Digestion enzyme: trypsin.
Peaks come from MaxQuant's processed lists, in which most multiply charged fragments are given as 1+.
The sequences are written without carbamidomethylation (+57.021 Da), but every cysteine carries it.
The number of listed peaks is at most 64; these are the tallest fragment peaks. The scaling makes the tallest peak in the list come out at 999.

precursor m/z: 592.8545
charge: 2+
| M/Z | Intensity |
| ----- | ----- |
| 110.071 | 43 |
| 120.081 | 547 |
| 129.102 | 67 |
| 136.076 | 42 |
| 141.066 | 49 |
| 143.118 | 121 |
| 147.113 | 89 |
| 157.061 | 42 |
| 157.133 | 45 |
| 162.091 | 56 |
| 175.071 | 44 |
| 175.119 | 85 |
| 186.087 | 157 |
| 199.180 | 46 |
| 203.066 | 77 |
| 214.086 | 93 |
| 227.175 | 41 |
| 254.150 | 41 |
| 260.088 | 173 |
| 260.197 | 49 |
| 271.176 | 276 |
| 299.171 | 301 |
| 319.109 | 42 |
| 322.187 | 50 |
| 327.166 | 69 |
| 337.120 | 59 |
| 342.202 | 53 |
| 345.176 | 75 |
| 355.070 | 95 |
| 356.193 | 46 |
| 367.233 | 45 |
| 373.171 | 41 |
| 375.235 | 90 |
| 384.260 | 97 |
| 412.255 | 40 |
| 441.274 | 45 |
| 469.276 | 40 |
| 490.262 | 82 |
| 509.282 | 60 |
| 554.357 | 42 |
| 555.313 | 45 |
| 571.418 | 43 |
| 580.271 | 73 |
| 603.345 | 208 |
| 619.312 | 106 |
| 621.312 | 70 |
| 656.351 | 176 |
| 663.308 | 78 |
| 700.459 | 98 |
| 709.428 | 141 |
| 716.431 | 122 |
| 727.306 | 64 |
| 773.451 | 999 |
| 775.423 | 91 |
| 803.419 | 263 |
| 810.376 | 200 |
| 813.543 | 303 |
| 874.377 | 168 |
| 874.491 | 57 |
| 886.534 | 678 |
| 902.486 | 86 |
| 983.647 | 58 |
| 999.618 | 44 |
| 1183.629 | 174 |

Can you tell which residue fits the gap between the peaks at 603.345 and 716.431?
Here the gap is 113.086, a match for leucine or isoleucine (L/I) with its residue mass of 113.084.

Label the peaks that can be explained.
ion	m/z
y1	175.119
y3	375.235
y4	490.262
y5	603.345
y6	716.431
y7	773.451
y8	886.534
y9	999.618
b3	186.087
b4	299.171
b5	412.255
b6	469.276
a4	271.176
a5	384.260
ILD internal	342.202

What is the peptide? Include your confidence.
GGAILGILDISR
How sure: very strong, 99%
Could also be: n/a

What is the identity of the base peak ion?
Peak at m/z 773.451, assigned y7: the last 7 residues (GILDISR), charge 1+.

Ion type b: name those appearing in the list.
b3, b4, b5 and b6.

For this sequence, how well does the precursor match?
Referenced to the computed m/z of 592.8535, the error is +1.7 ppm.

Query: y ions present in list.
y1, y3, y4, y5, y6, y7, y8 and y9.